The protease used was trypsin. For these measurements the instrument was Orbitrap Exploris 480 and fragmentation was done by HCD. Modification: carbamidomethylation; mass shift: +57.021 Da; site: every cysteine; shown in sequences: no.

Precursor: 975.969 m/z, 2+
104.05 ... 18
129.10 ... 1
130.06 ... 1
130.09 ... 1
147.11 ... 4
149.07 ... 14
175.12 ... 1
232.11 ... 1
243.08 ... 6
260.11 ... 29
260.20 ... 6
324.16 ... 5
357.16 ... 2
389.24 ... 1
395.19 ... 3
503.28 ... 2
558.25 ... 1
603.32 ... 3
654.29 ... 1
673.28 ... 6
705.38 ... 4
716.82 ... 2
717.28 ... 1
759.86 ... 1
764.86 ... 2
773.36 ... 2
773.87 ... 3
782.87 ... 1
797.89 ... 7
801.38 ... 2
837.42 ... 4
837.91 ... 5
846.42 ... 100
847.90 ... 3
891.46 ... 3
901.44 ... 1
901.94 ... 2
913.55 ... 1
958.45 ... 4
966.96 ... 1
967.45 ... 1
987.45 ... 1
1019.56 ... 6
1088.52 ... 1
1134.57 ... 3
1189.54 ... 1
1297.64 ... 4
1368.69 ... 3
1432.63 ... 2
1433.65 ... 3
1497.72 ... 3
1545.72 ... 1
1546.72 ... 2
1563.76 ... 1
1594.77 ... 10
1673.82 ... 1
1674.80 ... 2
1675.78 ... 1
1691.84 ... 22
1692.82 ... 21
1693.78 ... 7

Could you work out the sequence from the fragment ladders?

Precursor m/z 975.969, charge 2+, neutral mass 1949.923 Da.

y ions in order from the C-terminus, measured from water plus a proton (19.018):
y1 147.11: +128.09 = K
y2 260.20: +113.09 = L/I
y3 389.24: +129.04 = E
y4 503.28: +114.04 = N
y6 705.38: +202.10 = possibly T + T
y7 891.46: +186.08 = W
y8 1019.56: +128.10 = K
y9 1134.57: +115.01 = D
y10 1297.64: +163.07 = Y
y11 1368.69: +71.05 = A
y12 1497.72: +129.03 = E
y13 1594.77: +97.05 = P
y14 1691.84: +97.07 = P
Gap from the last y ion to MH+: 259.09 = a gap that fits C(+57.02) + V, or M + Q (order open)

b series | from N-terminus | start H+ (1.007):
b2 260.11: +259.10 = a gap that fits C(+57.02) + V, or M + Q (order open)
b3 357.16: +97.05 = P
b? 654.29: +297.13 = a gap that this step does not resolve

These singly charged ions give only part of the sequence: <259.10>PPEAYDKW<202.10>NELK. L stands for leucine or isoleucine, which have the same mass.

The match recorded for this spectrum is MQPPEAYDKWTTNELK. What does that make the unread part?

259.10 = MQ (calculated 259.099)
202.10 = TT (calculated 202.095)
Calculated mass 1949.919 Da; observed 1949.923 Da.

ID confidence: 0.99
Identified fragments: 846.42: y14++, 260.11: b2, 1691.84: y14, 104.05: immonium M, 1594.77: y13, 797.89: y13++, 673.28: PPEAYD internal, 1019.56: y8, 243.08: b2-NH3, 260.20: y2, 324.16: PPE internal, 837.91: y14-NH3++, 705.38: y6, 1297.64: y10, 837.42: y14-H2O++, 147.11: y1, 395.19: PPEA internal, 891.46: y7, 1368.69: y11, 1134.57: y9, 1497.72: y12, 901.94: y15-NH3++, 503.28: y4, 357.16: b3, 1674.80: y14-NH3, 129.10: y1-H2O, 654.29: b6, 558.25: PPEAY internal, 232.11: a2, 389.24: y3, 901.44: y15-H2O++, 1673.82: y14-H2O, 967.45: precursor-NH3++, 130.09: y1-NH3, 966.96: precursor-H2O++